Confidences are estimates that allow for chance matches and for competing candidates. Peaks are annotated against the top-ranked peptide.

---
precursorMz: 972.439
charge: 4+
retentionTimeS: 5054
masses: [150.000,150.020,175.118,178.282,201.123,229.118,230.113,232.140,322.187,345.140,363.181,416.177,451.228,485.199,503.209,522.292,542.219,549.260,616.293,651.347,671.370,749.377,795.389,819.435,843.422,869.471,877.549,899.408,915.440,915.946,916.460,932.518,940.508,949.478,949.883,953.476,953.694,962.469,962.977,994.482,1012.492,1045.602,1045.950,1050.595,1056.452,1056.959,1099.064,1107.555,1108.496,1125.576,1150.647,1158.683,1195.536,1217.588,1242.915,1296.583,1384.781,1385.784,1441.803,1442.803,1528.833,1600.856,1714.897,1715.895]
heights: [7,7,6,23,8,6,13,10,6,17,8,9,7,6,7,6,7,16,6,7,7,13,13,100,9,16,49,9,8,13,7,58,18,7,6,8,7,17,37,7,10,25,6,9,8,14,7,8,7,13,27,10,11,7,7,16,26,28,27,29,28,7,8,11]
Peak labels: 175.118 (y1) | 201.123 (a2) | 229.118 (b2) | 232.140 (y2) | 363.181 (y3) | 549.260 (y4) | 616.293 (b6) | 749.377 (y6) | 843.422 (b9) | 1056.452 (y19++) | 1056.959 (y19++ isotope) | 1108.496 (y9) | 1195.536 (y10) | 1296.583 (y11)
Peptide call: DITSQAAGVLAQSSTSEEPDENSSSVTSC(cam)QASLWMGR
Reliability: 90%
Next best: none found
Theoretical neutral mass: 3885.7269 Da | Intensity explained: 15% | Protein match: RING finger protein 141 (RNF141, Q8WVD5) | Taxon: Homo sapiens | Precursor neutral mass: 3885.727 Da

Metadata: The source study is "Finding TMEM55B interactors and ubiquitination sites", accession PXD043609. The specimen is from Homo sapiens. Conditions of this sample: strain: U2OS; material: cells; genotype: overexpression of TMEM55B-GFP; extract: GFP immunoprecipitation, gel bands. Digest: trypsin. MS/MS on Orbitrap Fusion Lumos, fragmentation by HCD.